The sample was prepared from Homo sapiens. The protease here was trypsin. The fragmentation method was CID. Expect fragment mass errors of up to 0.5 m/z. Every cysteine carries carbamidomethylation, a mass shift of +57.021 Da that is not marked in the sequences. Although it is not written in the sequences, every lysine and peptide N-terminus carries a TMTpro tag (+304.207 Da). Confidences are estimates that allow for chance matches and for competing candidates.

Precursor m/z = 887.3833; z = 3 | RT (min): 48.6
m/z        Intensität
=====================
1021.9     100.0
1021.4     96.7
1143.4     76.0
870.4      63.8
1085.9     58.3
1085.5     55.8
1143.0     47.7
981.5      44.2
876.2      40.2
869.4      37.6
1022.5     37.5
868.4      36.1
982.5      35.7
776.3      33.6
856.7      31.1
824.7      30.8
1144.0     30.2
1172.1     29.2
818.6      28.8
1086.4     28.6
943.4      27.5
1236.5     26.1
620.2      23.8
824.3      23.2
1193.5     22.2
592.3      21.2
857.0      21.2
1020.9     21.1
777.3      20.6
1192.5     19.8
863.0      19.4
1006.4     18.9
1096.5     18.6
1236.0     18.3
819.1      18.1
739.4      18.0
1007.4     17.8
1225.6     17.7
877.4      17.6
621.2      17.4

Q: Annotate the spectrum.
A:
592.3  b3
620.2  y6
739.4  b4
776.3  y7
777.3  y7 iso1
819.1  b12-H2O²⁺
868.4  b5
943.4  b14²⁺
981.5  b6
1006.4  y9
1021.4  b15²⁺
1085.5  b16²⁺
1096.5  b7
1143.0  b17²⁺
1192.5  y11
1236.0  b19²⁺

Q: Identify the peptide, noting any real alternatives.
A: GTEFELDQDEGEETRQDGEDG
Confidence in the match: 0.99

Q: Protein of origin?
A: Ras guanyl-releasing protein 3 (RASGRP3, Q8IV61), residues 670 to 690.